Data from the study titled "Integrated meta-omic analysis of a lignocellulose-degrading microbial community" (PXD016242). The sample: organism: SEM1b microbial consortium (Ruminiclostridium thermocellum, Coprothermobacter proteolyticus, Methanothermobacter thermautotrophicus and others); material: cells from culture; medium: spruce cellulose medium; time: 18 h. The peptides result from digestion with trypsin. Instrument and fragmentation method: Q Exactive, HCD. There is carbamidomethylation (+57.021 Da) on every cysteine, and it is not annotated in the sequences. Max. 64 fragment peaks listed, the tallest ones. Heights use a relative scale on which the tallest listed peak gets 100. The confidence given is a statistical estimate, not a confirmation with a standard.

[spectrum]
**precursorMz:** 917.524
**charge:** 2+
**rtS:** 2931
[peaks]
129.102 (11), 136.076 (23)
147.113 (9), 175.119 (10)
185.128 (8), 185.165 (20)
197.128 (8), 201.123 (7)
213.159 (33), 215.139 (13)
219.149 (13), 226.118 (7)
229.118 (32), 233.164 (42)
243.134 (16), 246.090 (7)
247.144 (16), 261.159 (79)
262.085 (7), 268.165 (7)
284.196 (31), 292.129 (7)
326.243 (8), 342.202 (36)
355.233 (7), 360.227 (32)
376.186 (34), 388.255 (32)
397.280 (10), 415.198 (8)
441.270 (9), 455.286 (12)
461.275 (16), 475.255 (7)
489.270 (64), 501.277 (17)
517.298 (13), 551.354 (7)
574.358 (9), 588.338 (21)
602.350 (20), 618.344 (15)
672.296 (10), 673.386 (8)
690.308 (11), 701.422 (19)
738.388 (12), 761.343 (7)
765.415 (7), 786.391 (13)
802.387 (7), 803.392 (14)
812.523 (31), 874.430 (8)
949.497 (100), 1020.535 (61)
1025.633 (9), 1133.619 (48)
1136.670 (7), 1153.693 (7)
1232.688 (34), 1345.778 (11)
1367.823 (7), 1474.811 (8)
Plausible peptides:
- IFVEIVIAPSFTEGALK	almost certain, 99%
From protein: Bifunctional purine biosynthesis protein PurH (purH, A3DEU9) | Neutral mass: 1833.033 Da | Residues the ladder does not order: I1-F2, P9-S10, G14-L16
Matched peaks:
* 949.497 = y9
* 261.159 = b2
* 489.270 = b4
* 1020.535 = y10
* 1133.619 = y11
* 233.164 = a2
* 342.202 = int VEI
* 376.186 = int FVE
* 1232.688 = y12
* 213.159 = int IV
* 388.255 = y4
* 229.118 = int VE
* 360.227 = b3
* 284.196 = int VIA
* 602.350 = b5
* 185.165 = int IV-CO
* 701.422 = b6
* 243.134 = int EI
* 247.144 = int FV
* 461.275 = a4
* 618.344 = y6
* 215.139 = int EI-CO
* 219.149 = int FV-CO
* 517.298 = y5
* 455.286 = int EIVI
* 129.102 = y1-H2O
* 1345.778 = y13
* 397.280 = int IVIA
* 574.358 = a5
* 147.113 = y1
* 441.270 = int VEIV
* 673.386 = y13²⁺
* 185.128 = int IA
* 326.243 = int IVI
* 1474.811 = y14
* 201.123 = int VE-CO
* 765.415 = y7
* 475.255 = y9²⁺